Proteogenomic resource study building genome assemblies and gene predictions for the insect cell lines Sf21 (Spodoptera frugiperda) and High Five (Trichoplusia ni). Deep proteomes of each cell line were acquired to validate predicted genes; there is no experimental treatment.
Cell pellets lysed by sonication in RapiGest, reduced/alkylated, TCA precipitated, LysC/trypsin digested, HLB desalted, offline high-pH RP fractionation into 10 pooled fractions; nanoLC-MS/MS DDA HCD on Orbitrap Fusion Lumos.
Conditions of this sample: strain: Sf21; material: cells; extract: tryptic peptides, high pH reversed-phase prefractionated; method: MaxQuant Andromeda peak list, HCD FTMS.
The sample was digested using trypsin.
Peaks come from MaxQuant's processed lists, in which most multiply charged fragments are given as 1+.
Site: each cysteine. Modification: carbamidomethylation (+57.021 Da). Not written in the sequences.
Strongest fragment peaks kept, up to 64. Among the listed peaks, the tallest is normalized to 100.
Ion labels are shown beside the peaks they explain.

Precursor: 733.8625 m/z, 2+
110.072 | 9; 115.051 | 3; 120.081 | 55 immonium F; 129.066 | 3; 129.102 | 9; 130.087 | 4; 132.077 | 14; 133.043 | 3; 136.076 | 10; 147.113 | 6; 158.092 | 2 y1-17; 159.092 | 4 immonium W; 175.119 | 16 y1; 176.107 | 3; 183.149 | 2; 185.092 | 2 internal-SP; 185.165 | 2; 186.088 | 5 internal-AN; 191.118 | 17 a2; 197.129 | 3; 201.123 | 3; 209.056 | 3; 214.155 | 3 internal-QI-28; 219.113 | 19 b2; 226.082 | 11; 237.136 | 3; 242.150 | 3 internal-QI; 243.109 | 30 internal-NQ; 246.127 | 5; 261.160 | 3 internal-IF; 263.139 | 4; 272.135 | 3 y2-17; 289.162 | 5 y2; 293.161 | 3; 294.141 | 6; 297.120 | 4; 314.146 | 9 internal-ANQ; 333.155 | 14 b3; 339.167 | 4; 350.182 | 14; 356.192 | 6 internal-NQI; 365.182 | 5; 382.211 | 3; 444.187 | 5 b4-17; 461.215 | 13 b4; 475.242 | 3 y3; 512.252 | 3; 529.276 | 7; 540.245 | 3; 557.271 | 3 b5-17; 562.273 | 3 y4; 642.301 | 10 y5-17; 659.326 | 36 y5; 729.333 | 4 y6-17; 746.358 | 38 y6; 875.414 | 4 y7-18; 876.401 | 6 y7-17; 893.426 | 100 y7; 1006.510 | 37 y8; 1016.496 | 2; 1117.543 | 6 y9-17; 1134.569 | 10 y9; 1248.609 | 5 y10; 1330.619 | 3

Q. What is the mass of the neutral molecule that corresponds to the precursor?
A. By the relation M = (m/z − 1.00728) × 2, M is 1465.710 Da.

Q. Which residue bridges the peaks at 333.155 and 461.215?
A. Taking the difference yields 128.060, in agreement with glutamine (Q), residue mass 128.059.

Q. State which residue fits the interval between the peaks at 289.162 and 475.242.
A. The step is 186.080; tryptophan (W) has residue mass 186.079 and matches it.

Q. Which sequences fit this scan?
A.
* FANQIFSPSWNR: 99%